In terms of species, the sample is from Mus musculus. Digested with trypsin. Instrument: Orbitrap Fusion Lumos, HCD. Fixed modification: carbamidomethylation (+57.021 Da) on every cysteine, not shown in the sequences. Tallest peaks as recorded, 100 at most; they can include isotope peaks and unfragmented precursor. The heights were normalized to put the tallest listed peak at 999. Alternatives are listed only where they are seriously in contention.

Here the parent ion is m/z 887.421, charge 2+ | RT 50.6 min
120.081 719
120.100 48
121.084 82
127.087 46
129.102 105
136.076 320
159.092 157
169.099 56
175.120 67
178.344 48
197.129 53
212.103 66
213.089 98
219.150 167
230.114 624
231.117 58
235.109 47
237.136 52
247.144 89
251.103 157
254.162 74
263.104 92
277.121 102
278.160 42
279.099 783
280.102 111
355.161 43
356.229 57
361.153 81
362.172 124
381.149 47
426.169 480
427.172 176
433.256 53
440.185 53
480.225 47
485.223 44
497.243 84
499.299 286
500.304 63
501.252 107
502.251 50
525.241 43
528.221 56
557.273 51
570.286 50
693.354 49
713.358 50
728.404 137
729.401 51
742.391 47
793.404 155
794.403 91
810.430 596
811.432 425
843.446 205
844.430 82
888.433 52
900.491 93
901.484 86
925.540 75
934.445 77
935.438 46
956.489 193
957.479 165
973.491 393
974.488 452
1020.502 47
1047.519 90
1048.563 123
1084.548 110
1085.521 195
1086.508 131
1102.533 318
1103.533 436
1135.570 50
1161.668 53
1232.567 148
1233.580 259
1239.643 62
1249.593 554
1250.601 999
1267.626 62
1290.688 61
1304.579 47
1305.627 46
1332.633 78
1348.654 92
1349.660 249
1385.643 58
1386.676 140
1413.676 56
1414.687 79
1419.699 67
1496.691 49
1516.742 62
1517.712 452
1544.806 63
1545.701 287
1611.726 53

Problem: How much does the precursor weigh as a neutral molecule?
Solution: 1772.827 Da, the result of (m/z minus 1.00728) times 2.

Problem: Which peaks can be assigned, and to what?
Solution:
- imm F, 120.081
- imm F isotope, 121.084
- imm Y, 136.076
- int. PV, 197.129
- y2-18, 212.103
- y2-17, 213.089
- int. FV-28, 219.150
- y2, 230.114
- int. VM, 231.117
- int. DF-28, 235.109
- int. FV, 247.144
- a2, 251.103
- int. PR, 254.162
- int. DF, 263.104
- b2, 279.099
- b2 isotope, 280.102
- y3, 361.153
- int. DFV, 362.172
- b3, 426.169
- b3 isotope, 427.172
- b4, 525.241
- y5, 557.273
- y7-17, 793.404
- y7-17 isotope, 794.403
- y7, 810.430
- y7 isotope, 811.432
- y8, 973.491
- y8 isotope, 974.488
- y9-17, 1085.521
- y9, 1102.533
- y9 isotope, 1103.533
- y10-17, 1232.567
- y10, 1249.593
- y11, 1348.654
- b11, 1413.676
- b11 isotope, 1414.687

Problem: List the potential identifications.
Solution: YDFVFEYPRPVMPN - 0.99

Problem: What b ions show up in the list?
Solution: b2, b3, b4 and b11.